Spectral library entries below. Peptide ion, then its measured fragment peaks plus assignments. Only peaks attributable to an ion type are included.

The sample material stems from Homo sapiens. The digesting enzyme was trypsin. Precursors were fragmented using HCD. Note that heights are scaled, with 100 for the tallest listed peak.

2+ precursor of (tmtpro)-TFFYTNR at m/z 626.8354
112.0868 23 Imm-R-NH3
120.0806 44 Imm-F
136.0754 55 Imm-Y
158.0921 20 y1-NH3
175.1186 100 y1
272.1356 26 y2-NH3
289.1603 15 y2
305.2150 20 whole tag
373.1828 17 y3-NH3
390.2079 11 y3
406.2624 20 b1
536.2426 9 y4-NH3
553.2713 9 y4
553.3283 51 b2
672.4014 15 a3
683.3117 7 y5-NH3
700.3415 7 y5
700.4005 61 b3
835.4662 17 a4
847.4052 17 y6
863.4598 20 b4
964.5039 7 b5
Est. probability: 99%

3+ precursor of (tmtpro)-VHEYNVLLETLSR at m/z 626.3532
110.0713 97 Imm-H
112.0870 14 Imm-R-NH3
136.0755 23 Imm-Y
175.1187 26 y1
245.1240 10 y2-NH3
271.1747 75 b2 2+
278.1133 10 int. YN
305.2154 27 whole tag
335.6960 84 b3 2+
376.2903 15 a1
403.2298 10 y10 3+
404.2840 80 b1
417.2267 40 b4 2+
474.2494 100 b5 2+
476.2838 22 y4
513.3460 10 a2
523.7846 20 b6 2+
524.2844 24 b6 2+ 13C
541.3419 49 b2
605.3250 30 y5
670.3865 13 b3
718.4065 60 y6
831.4917 49 y7
930.5637 13 y8
931.5599 13 y8 13C
1044.5956 13 y9
Est. probability: 99%

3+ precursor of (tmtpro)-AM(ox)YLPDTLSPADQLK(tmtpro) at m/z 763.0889
136.0755 20 Imm-Y
141.1020 15 int. PA-CO
157.0969 5 int. SP-CO
169.0970 12 int. PA
185.0918 7 int. SP
213.0867 14 int. PD
217.0816 4 int. DT
244.0927 4 int. DQ
256.1289 4 int. SPA
284.1238 17 int. PAD
296.1238 26 int. PDT-H2O
305.2155 6 whole tag
314.1344 25 int. PDT
371.1559 4 int. SPAD
376.2533 13 b1
412.1822 13 int. PADQ
451.3217 64 y1
459.2904 6 b2-CH4SO
488.2939 15 y6 2+
514.2504 5 int. PDTLS
523.2888 26 b2
525.2635 3 int. PADQL
564.4055 35 y2
622.3538 16 b3-CH4SO
658.3569 11 a3
675.4380 12 y3-NH3
686.3514 62 b3
692.4639 17 y3
735.4370 30 b4-CH4SO
771.4404 15 a4
790.4669 3 y4-NH3
799.4350 100 b4
807.4902 20 y4
878.5276 13 y5
947.5162 7 b6-CH4SO
975.5803 35 y6
1011.5140 8 b6
1048.5636 3 b7-CH4SO
1062.6124 11 y7
1094.5515 8 b7-H2O
1112.5635 7 b7
1225.6453 3 b8
1294.6661 3 b9-H2O
1312.6768 3 b9
Est. probability: 99%

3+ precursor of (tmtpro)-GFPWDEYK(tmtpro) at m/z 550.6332
120.0807 13 Imm-F
136.0754 46 Imm-Y
159.0915 20 Imm-W
217.0819 5 int. DE-CO
245.0768 6 int. DE
245.1284 2 int. FP
256.1443 5 int. PW-CO
284.1390 7 int. PW
305.2148 9 whole tag
307.6962 2 y2 2+
362.2361 27 b1
399.1658 12 int. PWD
451.3202 55 y1
481.3096 28 a2
509.3043 100 b2
614.3832 21 y2
725.4136 3 y3-H2O
743.4275 5 y3
764.4396 3 a4
792.4337 3 b4
858.4489 5 y4
859.4562 5 y4 13C
907.4639 6 b5
Est. probability: 99%